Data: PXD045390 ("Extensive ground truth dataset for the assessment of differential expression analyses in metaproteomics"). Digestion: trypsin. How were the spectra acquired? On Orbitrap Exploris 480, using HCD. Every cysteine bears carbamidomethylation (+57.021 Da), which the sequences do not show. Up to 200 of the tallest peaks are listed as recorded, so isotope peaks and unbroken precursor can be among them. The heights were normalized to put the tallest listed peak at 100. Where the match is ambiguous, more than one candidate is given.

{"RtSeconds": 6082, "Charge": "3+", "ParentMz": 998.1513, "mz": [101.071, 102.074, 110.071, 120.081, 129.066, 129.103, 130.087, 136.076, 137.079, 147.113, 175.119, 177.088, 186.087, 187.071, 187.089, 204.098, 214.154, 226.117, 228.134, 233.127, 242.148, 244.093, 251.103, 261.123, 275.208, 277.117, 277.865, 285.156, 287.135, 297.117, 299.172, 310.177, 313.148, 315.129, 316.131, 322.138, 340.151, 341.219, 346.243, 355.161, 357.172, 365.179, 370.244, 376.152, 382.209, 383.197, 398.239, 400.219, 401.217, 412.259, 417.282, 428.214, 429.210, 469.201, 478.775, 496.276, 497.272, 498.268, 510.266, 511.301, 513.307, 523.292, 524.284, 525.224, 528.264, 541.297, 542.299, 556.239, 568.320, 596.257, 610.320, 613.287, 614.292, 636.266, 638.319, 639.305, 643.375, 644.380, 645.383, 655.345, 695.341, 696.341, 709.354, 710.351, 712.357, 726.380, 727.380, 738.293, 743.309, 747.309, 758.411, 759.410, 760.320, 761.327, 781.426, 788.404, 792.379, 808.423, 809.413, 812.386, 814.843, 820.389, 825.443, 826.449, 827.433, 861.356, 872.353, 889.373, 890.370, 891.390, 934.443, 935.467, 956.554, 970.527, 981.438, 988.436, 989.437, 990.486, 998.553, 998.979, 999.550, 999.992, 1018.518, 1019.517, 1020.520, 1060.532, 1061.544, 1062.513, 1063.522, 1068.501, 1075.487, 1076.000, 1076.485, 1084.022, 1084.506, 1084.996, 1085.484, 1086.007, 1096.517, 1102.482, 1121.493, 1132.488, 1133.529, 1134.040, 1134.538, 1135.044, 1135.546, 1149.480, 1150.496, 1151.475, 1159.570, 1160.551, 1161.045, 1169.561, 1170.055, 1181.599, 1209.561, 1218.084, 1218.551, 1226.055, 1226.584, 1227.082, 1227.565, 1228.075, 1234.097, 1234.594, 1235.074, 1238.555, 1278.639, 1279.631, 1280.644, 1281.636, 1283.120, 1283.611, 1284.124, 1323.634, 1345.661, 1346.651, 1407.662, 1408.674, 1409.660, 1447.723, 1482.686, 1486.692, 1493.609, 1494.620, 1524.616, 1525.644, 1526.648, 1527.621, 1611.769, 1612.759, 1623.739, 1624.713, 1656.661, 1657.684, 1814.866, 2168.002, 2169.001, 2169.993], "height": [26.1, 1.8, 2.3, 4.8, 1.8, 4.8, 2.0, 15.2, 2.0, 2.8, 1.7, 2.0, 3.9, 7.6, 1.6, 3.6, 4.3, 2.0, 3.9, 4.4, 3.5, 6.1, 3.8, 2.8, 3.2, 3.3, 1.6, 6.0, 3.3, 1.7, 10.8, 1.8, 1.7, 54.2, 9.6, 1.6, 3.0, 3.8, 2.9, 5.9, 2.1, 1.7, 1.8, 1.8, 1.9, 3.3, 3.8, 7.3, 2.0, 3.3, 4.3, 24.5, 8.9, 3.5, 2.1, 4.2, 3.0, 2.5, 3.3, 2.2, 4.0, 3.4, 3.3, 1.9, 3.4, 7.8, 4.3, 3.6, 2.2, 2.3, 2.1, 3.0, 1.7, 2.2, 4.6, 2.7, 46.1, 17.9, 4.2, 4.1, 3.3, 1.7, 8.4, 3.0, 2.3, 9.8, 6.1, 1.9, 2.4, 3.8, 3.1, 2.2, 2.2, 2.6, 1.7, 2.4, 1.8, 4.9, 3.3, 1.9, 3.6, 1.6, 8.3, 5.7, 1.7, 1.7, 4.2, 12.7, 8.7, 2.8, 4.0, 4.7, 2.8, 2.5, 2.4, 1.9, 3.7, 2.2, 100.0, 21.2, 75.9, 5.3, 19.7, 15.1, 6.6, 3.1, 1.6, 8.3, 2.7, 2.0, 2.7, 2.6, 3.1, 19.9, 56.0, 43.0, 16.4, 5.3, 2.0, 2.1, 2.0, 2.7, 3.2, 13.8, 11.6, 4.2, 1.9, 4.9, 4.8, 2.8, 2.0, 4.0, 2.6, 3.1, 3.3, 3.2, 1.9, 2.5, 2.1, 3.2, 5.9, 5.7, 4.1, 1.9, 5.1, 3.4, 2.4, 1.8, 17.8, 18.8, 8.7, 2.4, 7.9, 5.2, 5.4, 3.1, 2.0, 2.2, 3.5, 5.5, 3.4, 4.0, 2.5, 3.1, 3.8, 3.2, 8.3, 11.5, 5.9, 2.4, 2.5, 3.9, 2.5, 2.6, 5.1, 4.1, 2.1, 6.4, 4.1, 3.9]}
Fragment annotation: 147.113 y1, 275.208 y2, 346.243 y3, 417.282 y4, 643.375 y6, 758.411 y7, 1018.518 y9, 1181.599 y10, 1278.639 y11, 1407.662 y12, 1611.769 y14, 2168.002 y20, 1084.506 y20^2, 1134.040 y21^2, 1169.561 y22^2, 1226.584 y23^2, 1283.120 y24^2, 187.071 b2, 315.129 b3, 428.214 b4, 541.297 b5, 655.345 b6, 726.380 b7, 825.443 b8, 129.103 y1-H2O, 130.087 y1-NH3, 695.341 y12-H2O^2, 1075.487 y20-H2O^2, 1160.551 y22-H2O^2, 297.117 b3-H2O, 523.292 b5-H2O, 638.319 b6-NH3, 709.354 b7-NH3, 808.423 b8-NH3, 287.135 a3, 400.219 a4, 513.307 a5, 129.066 int(GA), 186.087 int(NA), 214.154 int(QI-CO), 226.117 int(PGA), 228.134 int(LN), 233.127 int(PY-CO), 242.148 int(QI), 244.093 int(DQ), 261.123 int(PY), 277.117 int(FE), 285.156 int(NAV), 299.172 int(LNA), 341.219 int(ILN), 355.161 int(PGAE), 376.152 int(PYD), 382.209 int(NAVP), 398.239 int(LNAV), 412.259 int(ILNA), 497.272 int(PEAAK), 636.266 int(PYPYD), 101.071 imm Q, 120.081 imm F, 136.076 imm Y, 102.074 imm Q isotope, 137.079 imm Y isotope, 316.131 b3 isotope, 542.299 b5 isotope, 644.380 y6 isotope, 645.383 y6 2nd isotope, 710.351 b7-NH3 isotope, 727.380 b7 isotope, 759.410 y7 isotope, 826.449 b8 isotope, 1019.517 y9 isotope, 1020.520 y9 2nd isotope, 1134.538 y21^2 isotope, 1135.044 y21^2 2nd isotope, 1135.546 y21^2 3rd isotope, 1161.045 y22-H2O^2 isotope, 1170.055 y22^2 isotope, 1227.082 y23^2 isotope, 1279.631 y11 isotope, 1280.644 y11 2nd isotope, 1283.611 y24^2 isotope, 1408.674 y12 isotope, 1612.759 y14 isotope, 2169.001 y20 isotope, 2169.993 y20 2nd isotope
Peptide matches:
1. ADQILNAVPGAEN(+0.98)SGFEPYPYDPEAAKK | 55%
Observed mass: 2991.432 Da